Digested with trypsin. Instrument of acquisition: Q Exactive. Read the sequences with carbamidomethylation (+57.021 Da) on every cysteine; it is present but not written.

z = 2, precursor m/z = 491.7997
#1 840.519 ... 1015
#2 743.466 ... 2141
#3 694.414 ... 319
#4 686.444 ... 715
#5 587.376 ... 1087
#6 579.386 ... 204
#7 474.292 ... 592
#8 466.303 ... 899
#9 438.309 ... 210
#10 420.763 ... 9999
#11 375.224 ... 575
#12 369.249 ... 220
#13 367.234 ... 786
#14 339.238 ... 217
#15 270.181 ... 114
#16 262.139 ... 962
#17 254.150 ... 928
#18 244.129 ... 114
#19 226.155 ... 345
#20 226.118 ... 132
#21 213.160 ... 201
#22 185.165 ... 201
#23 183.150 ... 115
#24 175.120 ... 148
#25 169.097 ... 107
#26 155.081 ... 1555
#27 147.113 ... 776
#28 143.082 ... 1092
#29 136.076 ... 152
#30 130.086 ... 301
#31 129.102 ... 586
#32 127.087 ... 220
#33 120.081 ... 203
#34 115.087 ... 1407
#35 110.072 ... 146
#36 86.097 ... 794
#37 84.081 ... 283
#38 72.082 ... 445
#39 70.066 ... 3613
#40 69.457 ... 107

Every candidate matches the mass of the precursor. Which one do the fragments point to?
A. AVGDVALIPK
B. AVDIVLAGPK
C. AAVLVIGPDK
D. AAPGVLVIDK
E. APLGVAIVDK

D (AAPGVLVIDK). Looking at matched b and y ions, we get 1 for A, 1 for B, 5 for C, 10 for D and 4 for E.

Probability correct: 0.99
Marked peaks: {"70.066": "immonium P", "72.082": "immonium V", "84.081": "immonium K-NH3", "86.097": "immonium L/I", "115.087": "a2", "127.087": "internal PG-CO", "129.102": "y1-H2O", "130.086": "y1-NH3", "143.082": "b2", "147.113": "y1", "155.081": "internal PG", "169.097": "internal AP", "185.165": "internal VL-CO", "213.160": "internal VL", "226.118": "internal APG", "244.129": "y2-H2O", "254.150": "internal PGV", "262.139": "y2", "270.181": "internal GVL", "367.234": "internal PGVL", "369.249": "internal GVLV", "375.224": "y3", "420.763": "y8 2+", "466.303": "internal PGVLV", "474.292": "y4", "579.386": "internal PGVLVI", "587.376": "y5", "686.444": "y6", "743.466": "y7", "840.519": "y8"}